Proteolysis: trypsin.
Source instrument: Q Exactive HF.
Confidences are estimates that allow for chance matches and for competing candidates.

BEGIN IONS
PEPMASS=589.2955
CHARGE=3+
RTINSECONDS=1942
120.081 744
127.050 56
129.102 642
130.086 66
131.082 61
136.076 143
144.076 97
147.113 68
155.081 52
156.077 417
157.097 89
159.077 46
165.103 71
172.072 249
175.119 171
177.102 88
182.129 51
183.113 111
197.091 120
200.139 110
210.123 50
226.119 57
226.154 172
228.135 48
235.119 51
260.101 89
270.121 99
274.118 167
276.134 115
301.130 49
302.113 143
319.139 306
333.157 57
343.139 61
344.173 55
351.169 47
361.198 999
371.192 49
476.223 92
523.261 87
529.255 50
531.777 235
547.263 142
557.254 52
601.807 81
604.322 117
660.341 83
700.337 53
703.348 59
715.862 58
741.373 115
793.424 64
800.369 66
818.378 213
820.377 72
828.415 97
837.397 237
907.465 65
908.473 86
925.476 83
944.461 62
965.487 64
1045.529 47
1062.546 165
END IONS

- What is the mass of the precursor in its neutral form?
  Applying (m/z − 1.00728) × 3 yields 1764.865 Da.

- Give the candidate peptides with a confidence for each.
  * NGFQVGTPKGARGPENH [0.99]

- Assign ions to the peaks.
  120.08 imm(F), 127.05 y2-NH3++, 144.08 a2+, 156.08 y1+, 172.07 b2+, 270.12 y2+, 301.13 b3-H2O+, 302.11 b3-NH3+, 319.14 b3+, 333.16 int GFQ, 523.26 y10-NH3++, 531.78 y10++, 601.81 y12-H2O++, 660.34 y13++, 715.86 y14-NH3++, 820.38 y8-NH3+, 837.40 y8+, 965.49 y9+, 1045.53 y10-NH3+, 1062.55 y10+

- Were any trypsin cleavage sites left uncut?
  2 (after K9 and R12).

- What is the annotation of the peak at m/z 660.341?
  The ion observed at m/z 660.341 is y13++. It represents the last 13 residues (VGTPKGARGPENH), charge 2+.

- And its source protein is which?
  60S ribosomal protein L37 (AnigIFM63604_004578, A0A505HVL3, Aspergillus niger), residues 110 to 126 (shared; other genes: 3).